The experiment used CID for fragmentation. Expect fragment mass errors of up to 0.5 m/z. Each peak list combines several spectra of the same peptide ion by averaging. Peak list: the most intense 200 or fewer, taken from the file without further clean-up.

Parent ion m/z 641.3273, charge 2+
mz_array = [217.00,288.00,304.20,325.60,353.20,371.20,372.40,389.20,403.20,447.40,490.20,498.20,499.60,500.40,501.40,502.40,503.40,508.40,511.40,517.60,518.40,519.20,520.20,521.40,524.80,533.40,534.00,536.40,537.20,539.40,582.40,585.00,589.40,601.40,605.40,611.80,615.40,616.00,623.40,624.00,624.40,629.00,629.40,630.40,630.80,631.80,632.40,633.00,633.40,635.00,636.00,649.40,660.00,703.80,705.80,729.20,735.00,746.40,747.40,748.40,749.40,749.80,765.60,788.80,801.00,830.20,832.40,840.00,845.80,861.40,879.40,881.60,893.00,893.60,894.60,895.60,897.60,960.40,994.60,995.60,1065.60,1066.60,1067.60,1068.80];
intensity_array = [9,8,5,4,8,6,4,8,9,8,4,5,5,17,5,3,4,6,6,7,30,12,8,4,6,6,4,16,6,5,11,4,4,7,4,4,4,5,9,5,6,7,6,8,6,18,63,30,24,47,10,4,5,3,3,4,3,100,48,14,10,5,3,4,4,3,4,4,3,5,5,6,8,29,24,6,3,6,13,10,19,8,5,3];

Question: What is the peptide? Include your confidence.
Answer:
* SEATFPFVVER (very strong, 99%)

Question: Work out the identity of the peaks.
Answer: 217.00 is b2, 288.00 is b3, 304.20 is y2, 371.20 is b4-H2O, 389.20 is b4, 403.20 is y3, 447.40 is y7^2+, 518.40 is b5-H2O, 536.40 is b5, 615.40 is b6-H2O, 632.40 is p-H2O^2+, 649.40 is y5, 746.40 is y6, 747.40 is y6 isotope, 861.40 is b8-H2O, 879.40 is b8, 893.60 is y7, 994.60 is y8, 1065.60 is y9, 1066.60 is y9 isotope